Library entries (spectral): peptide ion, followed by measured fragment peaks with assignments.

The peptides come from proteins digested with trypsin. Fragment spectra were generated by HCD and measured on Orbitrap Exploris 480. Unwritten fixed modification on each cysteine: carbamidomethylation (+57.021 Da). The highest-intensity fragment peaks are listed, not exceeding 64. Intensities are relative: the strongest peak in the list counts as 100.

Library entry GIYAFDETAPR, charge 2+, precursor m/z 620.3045
136.075 = 100 "immonium Y" / 835.393 = 70 "y7" / 906.430 = 50 "y8" / 143.118 = 40 "a2" / 688.325 = 39 "y6" / 1069.493 = 30 "y9" / 573.299 = 29 "y5" / 334.176 = 21 "b3" / 207.113 = 19 "int(YA-CO)" / 444.256 = 15 "y4"
235.108 = 15 "int(YA)" / 171.113 = 11 "b2" / 120.081 = 11 "immonium F" / 272.172 = 11 "y2" / 255.145 = 11 "y2-NH3" / 343.209 = 8 "y3" / 175.119 = 6 "y1" / 289.155 = 5 / 405.213 = 5 "b4" / 402.213 = 4
555.287 = 3 "y5-H2O" / 129.102 = 3 / 191.118 = 2 "int(AF-CO)" / 110.071 = 2 / 263.103 = 2 "int(FD)" / 326.182 = 2 "y3-NH3" / 249.160 = 2 "int(IY-CO)" / 377.217 = 2 "a4" / 817.384 = 2 "y7-H2O" / 292.129 = 2
611.298 = 2 "precursor-H2O++" / 119.049 = 2 / 147.113 = 2 / 670.314 = 1 "y6-H2O" / 392.145 = 1 "int(FDE)" / 118.835 = 1 / 316.166 = 1 "b3-H2O" / 277.155 = 1 "int(IY)" / 602.342 = 1 / 219.113 = 1 "int(AF)"
888.420 = 1 "y8-H2O" / 436.223 = 1 / 564.230 = 1 / 601.346 = 1 / 546.217 = 1 / 362.173 = 1 / 288.203 = 1 / 524.287 = 1 / 334.140 = 1 "int(AFD)" / 261.160 = 1
497.202 = 1 "int(YAFD)" / 671.302 = 1 "y6-NH3" / 328.114 = 1 / 439.197 = 1
Certainty: 0.99

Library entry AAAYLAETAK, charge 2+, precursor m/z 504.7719
175.119 = 100 / 229.130 = 64 / 115.087 = 50 "a2" / 129.102 = 49 "y1-H2O" / 158.092 = 48 / 143.081 = 43 "b2" / 476.301 = 36 / 632.361 = 33 "y6" / 136.076 = 32 "immonium Y" / 519.277 = 29 "y5"
110.071 = 29 / 147.113 = 27 "y1" / 795.424 = 19 "y7" / 214.119 = 19 "b3" / 120.081 = 16 / 866.463 = 16 "y8" / 207.113 = 15 / 130.086 = 15 "y1-NH3" / 114.066 = 14 / 112.087 = 12
319.198 = 12 "y3" / 116.071 = 12 / 169.097 = 11 / 175.108 = 11 / 537.241 = 10 / 231.113 = 9 / 636.308 = 8 / 448.241 = 8 "y4" / 118.086 = 8 / 330.146 = 8
253.094 = 8 / 486.246 = 8 / 186.124 = 8 "a3" / 302.152 = 7 / 462.234 = 7 / 235.107 = 7 / 444.225 = 6 / 487.224 = 6 / 543.293 = 6 "b6-H2O" / 259.108 = 6
159.091 = 6 / 113.071 = 6 / 218.150 = 6 "y2" / 211.119 = 6 / 578.177 = 6 / 707.344 = 5 / 246.157 = 5 / 183.149 = 5 / 156.076 = 5 / 509.246 = 4
201.087 = 4 / 157.108 = 4 / 438.171 = 4 / 173.129 = 4 / 141.102 = 4 / 348.192 = 4 "int(AYL)" / 225.099 = 4 / 487.264 = 4 / 355.162 = 4 / 249.160 = 4
430.229 = 4 "y4-H2O" / 157.133 = 4 / 836.391 = 4 / 937.502 = 4 "y9"
Certainty: 0.99

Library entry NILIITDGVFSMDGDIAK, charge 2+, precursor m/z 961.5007
341.218 = 100 "b3" / 228.135 = 79 "b2" / 200.139 = 64 "a2" / 1355.615 = 31 "y13" / 454.303 = 31 "b4" / 1468.700 = 26 "y14" / 983.450 = 26 "y9" / 1139.543 = 22 "y11" / 503.283 = 22 "y5" / 836.382 = 17 "y8"
1254.567 = 15 "y12" / 227.176 = 14 "int(IL)" / 199.181 = 11 "int(IL-CO)" / 120.081 = 10 "immonium F" / 313.224 = 10 "a3" / 618.309 = 9 "y6" / 136.076 = 9 / 1581.782 = 9 "y15" / 749.351 = 8 "y7" / 129.102 = 7 "y1-H2O"
218.150 = 7 "y2" / 558.326 = 7 / 147.113 = 6 "y1" / 331.234 = 5 "y3" / 183.113 = 5 / 1082.516 = 5 "y10" / 215.139 = 4 "int(IT)" / 1252.564 = 4 / 653.224 = 4 / 567.388 = 4 "b5"
340.260 = 4 "int(ILI)" / 187.144 = 4 "int(IT-CO)" / 506.156 = 4 / 175.119 = 4 / 201.124 = 3 "y2-NH3" / 155.118 = 3 / 110.071 = 3 / 1025.388 = 3 / 130.086 = 3 "y1-NH3" / 881.547 = 3
1138.467 = 3 / 1694.870 = 3 "y16" / 1438.664 = 3 / 323.208 = 3 "b3-H2O" / 426.307 = 3 "a4" / 1337.600 = 3 "y13-H2O" / 296.198 = 3 / 373.171 = 3 "int(TDGV)" / 1123.523 = 3 / 211.144 = 3
1184.717 = 3 / 183.149 = 3 / 324.192 = 3 "b3-NH3" / 446.263 = 2 "y4" / 486.256 = 2 "y5-NH3" / 437.276 = 2 "b4-NH3" / 229.119 = 2 / 343.161 = 2 / 141.102 = 2 / 1450.687 = 2 "y14-H2O"
197.129 = 2 "int(IT-H2O)" / 282.182 = 2 / 903.452 = 2 / 409.281 = 2
Certainty: 0.99

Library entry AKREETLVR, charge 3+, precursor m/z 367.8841
515.804 = 100 "y8++" / 129.102 = 74 / 451.756 = 69 "y7++" / 175.119 = 60 "y1" / 274.188 = 55 "y2" / 387.271 = 53 "y3" / 488.319 = 39 "y4" / 110.071 = 26 / 632.336 = 22 / 506.799 = 22 "y8-H2O++"
361.881 = 21 "precursor-H2O+++" / 507.294 = 20 "y8-NH3++" / 260.641 = 18 / 187.144 = 17 "int(TL-CO)" / 575.315 = 17 / 136.076 = 16 / 443.245 = 14 "y7-NH3++" / 520.273 = 14 / 383.214 = 12 / 293.669 = 12
442.751 = 12 "y7-H2O++" / 158.092 = 11 "y1-NH3" / 405.208 = 11 / 147.113 = 11 / 344.194 = 10 / 159.076 = 10 / 521.289 = 10 / 156.077 = 10 / 257.161 = 10 "y2-NH3" / 400.734 = 9
614.324 = 9 "b5" / 229.148 = 9 / 223.156 = 9 / 617.358 = 9 "y5" / 130.086 = 8 / 697.363 = 8 "b6-H2O" / 746.400 = 8 "y6" / 284.664 = 8 / 251.151 = 8 / 358.191 = 8 "b6++"
112.087 = 8 "immonium R-NH3" / 131.081 = 7 / 391.729 = 7 / 543.287 = 6 "int(KREE)" / 338.530 = 6 / 498.291 = 6 / 215.139 = 6 "int(TL)" / 550.317 = 6 / 728.394 = 6 "y6-H2O" / 204.134 = 6
604.328 = 6 / 307.666 = 6 "b5++" / 599.350 = 5 "y5-H2O" / 344.539 = 5 / 498.784 = 5 / 356.208 = 5 / 233.096 = 5 / 715.375 = 5 "b6" / 376.218 = 5 / 470.309 = 5 "y4-H2O"
475.288 = 5 / 355.877 = 5 / 586.328 = 5 "a5" / 185.165 = 4
Certainty: 0.99